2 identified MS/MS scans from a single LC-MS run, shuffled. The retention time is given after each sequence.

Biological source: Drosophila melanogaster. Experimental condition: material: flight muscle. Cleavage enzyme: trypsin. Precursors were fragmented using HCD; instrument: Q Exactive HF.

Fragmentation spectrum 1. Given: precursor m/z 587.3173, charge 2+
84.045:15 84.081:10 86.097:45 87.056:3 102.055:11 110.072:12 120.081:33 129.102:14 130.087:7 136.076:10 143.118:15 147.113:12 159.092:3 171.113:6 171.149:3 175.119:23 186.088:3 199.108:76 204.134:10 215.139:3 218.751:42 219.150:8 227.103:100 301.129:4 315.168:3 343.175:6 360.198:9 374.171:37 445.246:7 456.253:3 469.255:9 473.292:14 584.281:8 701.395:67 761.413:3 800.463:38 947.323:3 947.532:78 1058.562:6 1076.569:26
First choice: PEFVDIINAR - 0.99
Explained peaks:
  227.103 b2+
  947.532 y8+
  199.108 a2+
  701.395 y6+
  86.097 imm(L/I)
  800.463 y7+
  374.171 b3+
  120.081 imm(F)
  1076.569 y9+
  175.119 y1+
  84.045 imm(E-H2O)
  102.055 imm(E)
  360.198 y3+
  1058.562 y9-H2O+
  343.175 y3-NH3+
  456.253 y4-NH3+
  87.056 imm(N)
  186.088 int. NA
tR = 59.7 min

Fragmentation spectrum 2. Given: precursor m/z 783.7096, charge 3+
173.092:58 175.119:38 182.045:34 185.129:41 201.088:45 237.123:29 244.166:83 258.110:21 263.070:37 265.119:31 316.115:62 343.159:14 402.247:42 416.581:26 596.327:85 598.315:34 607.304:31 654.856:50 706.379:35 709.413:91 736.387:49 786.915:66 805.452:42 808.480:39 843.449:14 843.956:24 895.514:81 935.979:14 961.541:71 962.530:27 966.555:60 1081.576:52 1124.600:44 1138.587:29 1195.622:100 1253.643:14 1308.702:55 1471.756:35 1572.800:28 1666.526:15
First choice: AEDM[Oxidation]SNLTYLNDASVLH[Carbamidomethyl]NLR - 0.90
Explained peaks:
  1195.622 y10+
  709.413 y5+
  596.327 y4+
  895.514 y7+
  786.915 y13++
  316.115 b3+
  966.555 y8+
  173.092 a2+
  1308.702 y11+
  1081.576 y9+
  654.856 y11++
  736.387 y12++
  201.088 b2+
  402.247 y3+
  808.480 y6+
  175.119 y1+
  263.070 int. DM[Oxidation]
  1471.756 y12+
  598.315 y10++
  265.119 int. TY
  237.123 int. TY-CO
  1572.800 y13+
  843.956 y14++ iso1
  343.159 int. LND
  843.449 y14++
tR = 61.5 min